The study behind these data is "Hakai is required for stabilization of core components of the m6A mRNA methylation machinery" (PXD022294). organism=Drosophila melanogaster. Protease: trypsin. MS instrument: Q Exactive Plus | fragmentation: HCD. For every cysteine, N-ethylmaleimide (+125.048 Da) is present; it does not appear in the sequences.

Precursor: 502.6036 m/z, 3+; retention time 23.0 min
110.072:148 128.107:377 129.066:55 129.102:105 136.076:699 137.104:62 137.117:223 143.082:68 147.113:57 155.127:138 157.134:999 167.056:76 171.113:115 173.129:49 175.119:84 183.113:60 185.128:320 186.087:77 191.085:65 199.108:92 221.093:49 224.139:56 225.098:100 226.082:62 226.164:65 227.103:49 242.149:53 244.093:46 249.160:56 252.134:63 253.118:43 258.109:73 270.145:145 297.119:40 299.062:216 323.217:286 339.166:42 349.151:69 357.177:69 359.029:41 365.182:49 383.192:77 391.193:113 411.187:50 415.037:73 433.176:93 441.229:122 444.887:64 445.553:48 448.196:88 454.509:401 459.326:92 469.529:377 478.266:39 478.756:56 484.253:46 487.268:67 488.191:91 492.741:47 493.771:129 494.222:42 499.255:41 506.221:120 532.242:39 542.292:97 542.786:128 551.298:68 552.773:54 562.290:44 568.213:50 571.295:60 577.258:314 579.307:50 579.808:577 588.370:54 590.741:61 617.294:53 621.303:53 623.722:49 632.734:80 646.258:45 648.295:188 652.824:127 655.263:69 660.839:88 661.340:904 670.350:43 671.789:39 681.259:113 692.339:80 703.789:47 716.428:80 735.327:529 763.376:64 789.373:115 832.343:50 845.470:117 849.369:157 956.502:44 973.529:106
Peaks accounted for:
y(1)+ +K[+8.0142]: 155.127
y(2)+ +A: 226.164
y(3)+ +P: 323.217
y(4)+ +K[+8.0142]: 459.326
y(5)+ +E: 588.370
y(6)+ +Q: 716.428
y(7)+ +E: 845.470
y(8)+ +Q: 973.529
y(8)++: 487.268
y(9)++ +Q: 551.298
y(10)++ +G: 579.808
y(11)+++ +Y: 441.229
b(2)+ +AL: 185.128
y(1)-H2O+: 137.117
y(8)-NH3+: 956.502
y(8)-H2O++: 478.266
y(8)-NH3++: 478.756
y(9)-H2O++: 542.292
y(9)-NH3++: 542.786
y(10)-NH3++: 571.295
y(11)-NH3++: 652.824
a(2)+: 157.134
int. GQ: 186.087
int. YG: 221.093
int. QE: 258.109
int. YGQ: 349.151
immonium Y: 136.076
Top candidate: ALYGQQEQEK[+8.0142]PAK[+8.0142], secure, 99%
Molecular formula: C53[13C]12H104N14[15N]4O22 | Explained intensity: 38% | Backbone bonds with an ion: 11 of 12 | Protein: U3 small nucleolar RNA-associated protein 18 homolog (wcd, Q9V7P1) | Organism: Drosophila melanogaster | Neutral mass: 1504.789 Da